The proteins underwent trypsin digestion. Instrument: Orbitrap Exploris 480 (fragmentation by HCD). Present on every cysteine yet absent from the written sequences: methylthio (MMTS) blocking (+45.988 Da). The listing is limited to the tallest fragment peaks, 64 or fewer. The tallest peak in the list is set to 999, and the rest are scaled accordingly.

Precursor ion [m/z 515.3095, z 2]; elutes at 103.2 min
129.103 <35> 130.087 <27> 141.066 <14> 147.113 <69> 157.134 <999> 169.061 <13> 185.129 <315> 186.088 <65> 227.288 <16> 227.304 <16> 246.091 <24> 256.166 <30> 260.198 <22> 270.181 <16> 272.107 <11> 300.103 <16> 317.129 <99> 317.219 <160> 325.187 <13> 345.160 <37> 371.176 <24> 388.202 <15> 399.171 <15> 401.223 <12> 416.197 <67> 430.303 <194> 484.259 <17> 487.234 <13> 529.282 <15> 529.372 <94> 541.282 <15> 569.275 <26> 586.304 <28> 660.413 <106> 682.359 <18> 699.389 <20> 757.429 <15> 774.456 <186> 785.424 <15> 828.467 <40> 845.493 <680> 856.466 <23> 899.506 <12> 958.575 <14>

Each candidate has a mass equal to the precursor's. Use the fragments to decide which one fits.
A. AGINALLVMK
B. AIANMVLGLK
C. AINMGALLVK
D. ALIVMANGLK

The answer is B. Matching the b and y ions to the spectrum gives 2 for A, 11 for B, 5 for C and 6 for D.

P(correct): 0.99
Ion assignments:
a2	157.13
y8	845.49
b2	185.13
y4	430.30
y7	774.46
y3	317.22
y6	660.41
ANM internal	317.13
y5	529.37
y1	147.11
ANMV internal	416.20
AN internal	186.09
y8-NH3	828.47
NMV internal	345.16
y1-H2O	129.10
b3	256.17
y1-NH3	130.09
NM internal	246.09
y2	260.20
VLG internal	270.18
y7-NH3	757.43
y9	958.58
MVLG internal	401.22